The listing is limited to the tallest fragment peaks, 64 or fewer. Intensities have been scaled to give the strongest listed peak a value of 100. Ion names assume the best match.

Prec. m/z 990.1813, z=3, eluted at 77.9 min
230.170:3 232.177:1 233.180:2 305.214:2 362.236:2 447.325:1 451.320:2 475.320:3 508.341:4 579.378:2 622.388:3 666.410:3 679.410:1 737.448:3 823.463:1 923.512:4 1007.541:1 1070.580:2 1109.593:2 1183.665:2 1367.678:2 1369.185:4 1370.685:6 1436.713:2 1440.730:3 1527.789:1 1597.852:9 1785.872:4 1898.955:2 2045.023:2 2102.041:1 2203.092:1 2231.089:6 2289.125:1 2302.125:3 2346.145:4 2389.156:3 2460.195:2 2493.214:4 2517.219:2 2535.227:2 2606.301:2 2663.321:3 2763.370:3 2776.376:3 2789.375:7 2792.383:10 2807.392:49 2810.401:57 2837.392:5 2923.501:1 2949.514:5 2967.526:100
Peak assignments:
intact tag 305.214
b1 362.236
a2 447.325
y1 451.320
b2 475.320
y2 508.341
y3 579.378
b3 622.388
y4 666.410
b4 679.410
y5 737.448
b6 823.463
y7 923.512
y8 1070.580
b9 1109.593
y9 1183.665
b12 1527.789
y12 1597.852
b14 1785.872
b15 1898.955
Peptide call: [TMTpro]-GLFGGSGQTFDREELFGEASAGK[TMTpro]
Certainty: good
Modifications: a TMTpro tag on the N-terminus and a TMTpro tag on K23
Formula: C119[13C]14H204N30[15N]4O42
Precursor error: -0.1 ppm
Matched intensity: 15%
Cleavages seen: 16 of 22
Measured neutral mass: 2967.522 Da
Residues the ladder does not order: G5-S6, G7-T9, F10-D11, G17-E18

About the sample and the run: Organism of origin: Rattus norvegicus. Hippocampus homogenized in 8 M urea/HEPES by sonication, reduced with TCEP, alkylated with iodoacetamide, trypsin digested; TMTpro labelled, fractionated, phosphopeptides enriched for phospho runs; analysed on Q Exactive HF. Sample details: material: hippocampus; time: aged (70 weeks old at start); tmt mix: ethanol gavage and water gavage rats; fraction: 4. Protein cleavage by trypsin. Acquired on Q Exactive HF.